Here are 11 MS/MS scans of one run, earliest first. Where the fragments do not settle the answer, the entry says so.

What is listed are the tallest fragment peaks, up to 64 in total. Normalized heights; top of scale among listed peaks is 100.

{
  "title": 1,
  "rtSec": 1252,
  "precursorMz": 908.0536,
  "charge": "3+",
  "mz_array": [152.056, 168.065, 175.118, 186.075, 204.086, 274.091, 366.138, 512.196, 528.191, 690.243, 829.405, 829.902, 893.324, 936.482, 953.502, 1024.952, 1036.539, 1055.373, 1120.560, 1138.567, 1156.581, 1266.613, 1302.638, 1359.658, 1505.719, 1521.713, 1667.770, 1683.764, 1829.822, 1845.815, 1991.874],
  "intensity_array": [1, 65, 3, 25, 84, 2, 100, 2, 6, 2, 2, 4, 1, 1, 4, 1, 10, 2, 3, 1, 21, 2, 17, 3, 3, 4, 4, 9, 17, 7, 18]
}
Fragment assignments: -
Hits: unidentified

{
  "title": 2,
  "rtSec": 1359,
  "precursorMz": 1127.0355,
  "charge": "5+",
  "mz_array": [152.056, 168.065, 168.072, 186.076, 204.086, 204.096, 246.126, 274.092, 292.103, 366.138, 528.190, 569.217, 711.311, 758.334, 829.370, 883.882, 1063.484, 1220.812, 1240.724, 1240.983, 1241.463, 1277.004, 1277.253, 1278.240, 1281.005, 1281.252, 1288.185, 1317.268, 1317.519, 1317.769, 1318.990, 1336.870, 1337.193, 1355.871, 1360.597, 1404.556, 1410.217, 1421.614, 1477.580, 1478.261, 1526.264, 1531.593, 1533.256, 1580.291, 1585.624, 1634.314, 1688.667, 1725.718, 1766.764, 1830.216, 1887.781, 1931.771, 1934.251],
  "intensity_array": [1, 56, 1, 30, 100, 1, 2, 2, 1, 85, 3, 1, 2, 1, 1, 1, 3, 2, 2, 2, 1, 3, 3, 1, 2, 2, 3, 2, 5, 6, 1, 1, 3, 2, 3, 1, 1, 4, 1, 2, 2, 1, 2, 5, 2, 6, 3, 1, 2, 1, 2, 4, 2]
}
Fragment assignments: 758.334 y6, 829.370 y7, 1063.484 y9, 1421.614 y12, 711.311 y12^2, 1766.764 y15, 883.882 y15^2, 1477.580 y25^2, 246.126 a2, 168.065 oxonium HexNAc-2H2O, 186.076 oxonium HexNAc-H2O, 204.086 oxonium HexNAc, 366.138 oxonium HexHexNAc, 528.190 oxonium Hex2HexNAc, 1288.185 Y1^3, 1336.870 Y1+Fuc^3, 1355.871 Y2^3, 1404.556 Y2+Fuc^3, 1830.216 Y0^2, 1931.771 Y1^2, 1337.193 Y1+Fuc^3 M+1
Hits:
- C[Carbamidomethyl]INGTC[Carbamidomethyl]YC[Carbamidomethyl]EEGFTGEDC[Carbamidomethyl]GKPTC[Carbamidomethyl]PHAC[Carbamidomethyl]HTQGR plus an N-glycan near 1972 Da; its composition is open (prob. 90%)

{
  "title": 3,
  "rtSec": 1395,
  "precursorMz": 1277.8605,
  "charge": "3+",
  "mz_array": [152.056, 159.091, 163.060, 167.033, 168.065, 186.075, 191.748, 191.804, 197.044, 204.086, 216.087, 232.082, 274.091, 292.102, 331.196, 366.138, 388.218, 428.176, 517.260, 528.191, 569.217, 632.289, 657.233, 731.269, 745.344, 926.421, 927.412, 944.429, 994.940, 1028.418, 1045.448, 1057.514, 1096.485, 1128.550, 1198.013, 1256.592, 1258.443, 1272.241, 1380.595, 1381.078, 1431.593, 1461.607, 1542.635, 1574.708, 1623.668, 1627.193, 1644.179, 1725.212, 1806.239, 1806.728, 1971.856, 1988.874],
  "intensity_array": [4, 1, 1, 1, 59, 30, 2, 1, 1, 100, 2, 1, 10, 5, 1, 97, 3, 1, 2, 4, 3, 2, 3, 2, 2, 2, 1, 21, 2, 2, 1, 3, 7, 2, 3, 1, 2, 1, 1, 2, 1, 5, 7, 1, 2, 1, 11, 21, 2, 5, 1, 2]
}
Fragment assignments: 331.196 y3, 388.218 y4, 517.260 y5, 632.289 y6, 944.429 y9, 1057.514 y10, 1128.550 y11, 1574.708 y15, 1045.448 b9, 926.421 y9-H2O, 1028.418 b9-NH3, 168.065 oxonium HexNAc-2H2O, 186.075 oxonium HexNAc-H2O, 204.086 oxonium HexNAc, 274.091 oxonium NeuAc-H2O, 292.102 oxonium NeuAc, 366.138 oxonium HexHexNAc, 528.191 oxonium Hex2HexNAc, 657.233 oxonium HexHexNAcNeuAc, 994.940 Y0^2, 1096.485 Y1^2, 1198.013 Y2^2, 1988.874 Y0, 428.176 int(PSQD), 159.091 Imm-W
Hits:
- WNNTGC[Carbamidomethyl]QALPSQDEGPSK plus an N-glycan near 1841 Da; its composition is open, taking the precursor as the M+2 isotope peak (prob. 90%)

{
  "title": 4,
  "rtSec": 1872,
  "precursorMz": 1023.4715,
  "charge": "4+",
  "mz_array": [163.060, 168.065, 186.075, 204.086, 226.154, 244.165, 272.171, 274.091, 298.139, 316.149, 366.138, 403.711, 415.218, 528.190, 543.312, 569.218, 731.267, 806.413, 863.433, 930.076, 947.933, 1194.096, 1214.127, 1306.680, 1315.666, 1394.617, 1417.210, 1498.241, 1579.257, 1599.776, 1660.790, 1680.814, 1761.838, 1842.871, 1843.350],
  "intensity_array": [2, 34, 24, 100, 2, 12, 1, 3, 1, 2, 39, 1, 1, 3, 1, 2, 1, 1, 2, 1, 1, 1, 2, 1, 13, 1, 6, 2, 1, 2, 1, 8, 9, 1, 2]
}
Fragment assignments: -
Hits: no reliable match

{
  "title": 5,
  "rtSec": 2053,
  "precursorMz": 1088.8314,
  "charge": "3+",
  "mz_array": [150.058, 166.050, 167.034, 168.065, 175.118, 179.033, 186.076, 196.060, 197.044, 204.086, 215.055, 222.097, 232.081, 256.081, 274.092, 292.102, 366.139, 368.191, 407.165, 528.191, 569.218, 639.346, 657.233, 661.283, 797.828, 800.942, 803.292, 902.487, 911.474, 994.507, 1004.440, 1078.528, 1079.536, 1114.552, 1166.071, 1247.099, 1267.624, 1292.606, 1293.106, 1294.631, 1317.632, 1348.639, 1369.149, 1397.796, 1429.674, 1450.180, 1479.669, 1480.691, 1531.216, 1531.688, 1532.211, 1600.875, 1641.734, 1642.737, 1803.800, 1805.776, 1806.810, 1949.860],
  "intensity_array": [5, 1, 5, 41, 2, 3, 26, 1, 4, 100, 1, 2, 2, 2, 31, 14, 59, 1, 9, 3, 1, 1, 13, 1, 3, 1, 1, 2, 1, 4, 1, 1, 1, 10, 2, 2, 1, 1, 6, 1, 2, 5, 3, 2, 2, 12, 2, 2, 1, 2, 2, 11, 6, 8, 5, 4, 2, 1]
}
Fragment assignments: -
Hits: no reliable match

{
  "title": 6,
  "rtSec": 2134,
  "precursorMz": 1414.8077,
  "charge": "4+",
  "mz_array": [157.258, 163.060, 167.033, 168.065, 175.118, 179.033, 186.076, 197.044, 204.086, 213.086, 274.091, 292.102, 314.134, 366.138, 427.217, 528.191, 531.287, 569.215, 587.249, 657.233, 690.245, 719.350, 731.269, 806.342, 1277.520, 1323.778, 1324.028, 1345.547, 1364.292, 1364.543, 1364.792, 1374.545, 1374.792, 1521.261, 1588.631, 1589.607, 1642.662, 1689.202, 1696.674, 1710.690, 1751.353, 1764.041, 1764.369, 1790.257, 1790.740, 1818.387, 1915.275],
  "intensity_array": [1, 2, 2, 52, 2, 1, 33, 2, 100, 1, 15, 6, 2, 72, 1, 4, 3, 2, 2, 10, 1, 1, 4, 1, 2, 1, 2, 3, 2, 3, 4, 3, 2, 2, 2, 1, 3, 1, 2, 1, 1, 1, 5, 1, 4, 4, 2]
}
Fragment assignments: -
Hits: unassigned

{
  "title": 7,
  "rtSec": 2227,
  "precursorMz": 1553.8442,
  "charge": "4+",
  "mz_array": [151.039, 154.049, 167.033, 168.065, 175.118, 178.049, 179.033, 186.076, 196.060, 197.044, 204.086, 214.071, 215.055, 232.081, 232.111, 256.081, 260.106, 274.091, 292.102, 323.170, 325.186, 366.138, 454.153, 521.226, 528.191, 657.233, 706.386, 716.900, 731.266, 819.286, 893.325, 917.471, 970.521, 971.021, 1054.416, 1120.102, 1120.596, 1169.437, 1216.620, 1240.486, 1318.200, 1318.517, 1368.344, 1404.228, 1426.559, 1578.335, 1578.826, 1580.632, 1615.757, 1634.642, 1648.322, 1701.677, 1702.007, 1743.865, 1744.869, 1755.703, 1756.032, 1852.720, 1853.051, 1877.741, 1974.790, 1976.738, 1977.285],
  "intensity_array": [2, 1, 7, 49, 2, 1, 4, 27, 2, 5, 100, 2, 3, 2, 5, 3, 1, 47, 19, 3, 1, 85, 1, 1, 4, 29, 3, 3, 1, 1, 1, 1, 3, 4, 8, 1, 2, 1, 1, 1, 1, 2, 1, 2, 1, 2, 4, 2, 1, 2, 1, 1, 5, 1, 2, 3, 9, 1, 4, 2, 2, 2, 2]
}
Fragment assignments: -
Hits: no confident match

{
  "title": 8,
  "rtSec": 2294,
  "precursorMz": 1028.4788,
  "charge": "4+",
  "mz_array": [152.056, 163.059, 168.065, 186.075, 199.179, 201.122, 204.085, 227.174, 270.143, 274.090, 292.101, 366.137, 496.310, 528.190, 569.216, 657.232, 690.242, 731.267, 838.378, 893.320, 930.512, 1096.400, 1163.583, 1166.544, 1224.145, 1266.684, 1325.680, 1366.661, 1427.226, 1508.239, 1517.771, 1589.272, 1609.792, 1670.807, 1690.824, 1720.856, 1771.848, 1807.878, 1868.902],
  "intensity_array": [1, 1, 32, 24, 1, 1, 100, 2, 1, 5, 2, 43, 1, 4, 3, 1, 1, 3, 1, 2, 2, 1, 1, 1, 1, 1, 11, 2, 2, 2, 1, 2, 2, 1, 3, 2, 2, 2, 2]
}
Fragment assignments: -
Hits: unassigned

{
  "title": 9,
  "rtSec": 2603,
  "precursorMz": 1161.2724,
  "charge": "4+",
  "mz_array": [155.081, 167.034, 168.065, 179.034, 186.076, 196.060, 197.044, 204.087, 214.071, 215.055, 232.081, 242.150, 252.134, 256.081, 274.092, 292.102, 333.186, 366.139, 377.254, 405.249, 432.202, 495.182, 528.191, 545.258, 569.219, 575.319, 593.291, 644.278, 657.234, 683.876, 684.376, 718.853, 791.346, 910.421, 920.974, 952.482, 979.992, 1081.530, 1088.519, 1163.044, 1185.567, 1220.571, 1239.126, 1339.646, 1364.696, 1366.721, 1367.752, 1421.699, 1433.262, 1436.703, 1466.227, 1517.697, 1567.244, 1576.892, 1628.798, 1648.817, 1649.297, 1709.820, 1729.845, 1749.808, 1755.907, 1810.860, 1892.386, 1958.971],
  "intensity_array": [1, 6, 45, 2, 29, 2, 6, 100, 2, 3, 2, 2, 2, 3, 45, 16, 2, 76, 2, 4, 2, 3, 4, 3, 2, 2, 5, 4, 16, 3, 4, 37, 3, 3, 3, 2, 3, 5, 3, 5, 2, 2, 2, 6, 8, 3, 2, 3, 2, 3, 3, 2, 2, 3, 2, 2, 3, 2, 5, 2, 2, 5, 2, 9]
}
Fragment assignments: -
Hits: no confident match

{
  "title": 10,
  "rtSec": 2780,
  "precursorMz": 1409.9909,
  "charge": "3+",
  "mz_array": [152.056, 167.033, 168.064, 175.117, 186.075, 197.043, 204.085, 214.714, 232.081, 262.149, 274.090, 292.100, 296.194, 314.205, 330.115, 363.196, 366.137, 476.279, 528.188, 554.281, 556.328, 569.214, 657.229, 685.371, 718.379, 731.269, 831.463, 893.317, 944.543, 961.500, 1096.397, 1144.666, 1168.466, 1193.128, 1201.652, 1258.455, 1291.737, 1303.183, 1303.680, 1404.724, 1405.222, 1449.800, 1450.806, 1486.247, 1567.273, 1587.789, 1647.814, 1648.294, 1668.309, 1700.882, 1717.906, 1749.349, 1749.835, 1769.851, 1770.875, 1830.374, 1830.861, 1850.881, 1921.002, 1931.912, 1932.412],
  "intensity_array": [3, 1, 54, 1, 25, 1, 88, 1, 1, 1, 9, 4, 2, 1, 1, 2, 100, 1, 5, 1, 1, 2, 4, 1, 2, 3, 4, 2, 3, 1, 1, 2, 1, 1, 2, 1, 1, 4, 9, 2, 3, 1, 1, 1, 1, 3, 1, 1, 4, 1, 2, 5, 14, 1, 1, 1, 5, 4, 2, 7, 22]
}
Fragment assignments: 175.117 y1, 262.149 y2, 363.196 y3, 476.279 y4, 718.379 y6, 831.463 y7, 944.543 y8, 1144.666 y10, 1291.737 y11, 1449.800 y13, 1717.906 y16, 314.205 b3, 556.328 b5, 685.371 b6, 1700.882 y16-NH3, 296.194 b3-H2O, 168.064 oxonium HexNAc-2H2O, 186.075 oxonium HexNAc-H2O, 204.085 oxonium HexNAc, 366.137 oxonium HexHexNAc, 528.188 oxonium Hex2HexNAc, 1201.652 Y0^2, 1303.183 Y1^2, 1404.724 Y2^2, 1647.814 Y5^2, 1303.680 Y1^2 M+1, 1405.222 Y2^2 M+1, 1450.806 y13 M+1
Hits:
- LSLLEEPGNGTFTVILNQLTSR with an N-glycan of about 1826 Da, composition not settled (prob. 90%)

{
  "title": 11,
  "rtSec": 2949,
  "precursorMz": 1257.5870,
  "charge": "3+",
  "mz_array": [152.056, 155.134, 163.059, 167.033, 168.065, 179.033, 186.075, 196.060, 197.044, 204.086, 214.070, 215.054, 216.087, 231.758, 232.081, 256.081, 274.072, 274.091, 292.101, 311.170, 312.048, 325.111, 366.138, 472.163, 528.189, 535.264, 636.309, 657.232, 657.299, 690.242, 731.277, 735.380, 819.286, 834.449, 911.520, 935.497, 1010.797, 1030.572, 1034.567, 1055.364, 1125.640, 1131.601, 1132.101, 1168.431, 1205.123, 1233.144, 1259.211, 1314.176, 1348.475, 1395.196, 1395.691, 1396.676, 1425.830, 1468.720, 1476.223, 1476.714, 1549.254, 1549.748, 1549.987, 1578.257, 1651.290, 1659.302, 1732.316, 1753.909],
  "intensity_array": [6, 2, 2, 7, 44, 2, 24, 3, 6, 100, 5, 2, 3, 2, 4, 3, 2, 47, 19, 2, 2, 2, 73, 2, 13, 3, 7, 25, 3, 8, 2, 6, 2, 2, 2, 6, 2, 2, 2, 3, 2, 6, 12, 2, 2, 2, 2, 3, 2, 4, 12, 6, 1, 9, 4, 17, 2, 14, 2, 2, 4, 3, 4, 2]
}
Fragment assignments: 535.264 y4, 636.309 y5, 735.380 y6, 834.449 y7, 935.497 y8, 1034.567 y9, 911.520 b9, 311.170 b4-H2O, 168.065 oxonium HexNAc-2H2O, 186.075 oxonium HexNAc-H2O, 204.086 oxonium HexNAc, 274.091 oxonium NeuAc-H2O, 292.101 oxonium NeuAc, 366.138 oxonium HexHexNAc, 528.189 oxonium Hex2HexNAc, 657.232 oxonium HexHexNAcNeuAc, 1233.144 Y2^2, 1314.176 Y3^2, 1395.196 Y4^2, 1476.223 Y5^2, 1395.691 Y4^2 M+1, 1476.714 Y5^2 M+1
Hits:
- GIASVLQELN[Glycan:HexNAc3Hex5NeuAc1]VTVVTSLC[Carbamidomethyl]R selected as M+1 (prob. 90%)

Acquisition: The protease here was trypsin. The method of fragmentation was HCD.